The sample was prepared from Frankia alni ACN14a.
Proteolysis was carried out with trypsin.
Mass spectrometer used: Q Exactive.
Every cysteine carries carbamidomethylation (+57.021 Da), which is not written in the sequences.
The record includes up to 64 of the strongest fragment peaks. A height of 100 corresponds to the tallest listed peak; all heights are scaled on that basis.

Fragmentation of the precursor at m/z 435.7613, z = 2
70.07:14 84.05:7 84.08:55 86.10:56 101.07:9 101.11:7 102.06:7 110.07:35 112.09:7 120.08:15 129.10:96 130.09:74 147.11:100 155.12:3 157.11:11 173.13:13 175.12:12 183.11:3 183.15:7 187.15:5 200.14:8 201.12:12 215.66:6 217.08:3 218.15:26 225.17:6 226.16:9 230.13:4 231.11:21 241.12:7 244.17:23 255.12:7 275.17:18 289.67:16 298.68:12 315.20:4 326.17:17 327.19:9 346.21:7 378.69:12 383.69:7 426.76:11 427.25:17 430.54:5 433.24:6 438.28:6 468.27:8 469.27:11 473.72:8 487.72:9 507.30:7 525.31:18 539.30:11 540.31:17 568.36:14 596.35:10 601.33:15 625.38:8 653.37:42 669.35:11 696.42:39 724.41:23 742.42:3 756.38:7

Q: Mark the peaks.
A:
147.11  y1
218.15  y2
275.17  y3
346.21  y4
433.24  y5
601.33  y7
438.28  b4
525.31  b5
596.35  b6
298.68  b6 2+
653.37  b7
327.19  b7 2+
724.41  b8
129.10  y1-H2O
130.09  y1-NH3
200.14  y2-H2O
201.12  y2-NH3
507.30  b5-H2O
289.67  b6-H2O 2+
568.36  a6
625.38  a7
696.42  a8
426.76  p-H2O 2+
427.25  p-NH3 2+
70.07  immonium P
84.08  immonium K-NH3
86.10  immonium L/I
101.11  immonium K
112.09  immonium R-NH3

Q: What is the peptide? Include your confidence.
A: RLPASAGAK (confident)

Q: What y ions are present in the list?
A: y1, y2, y3, y4, y5 and y7.

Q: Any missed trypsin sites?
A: The sequence shows 1: after R1.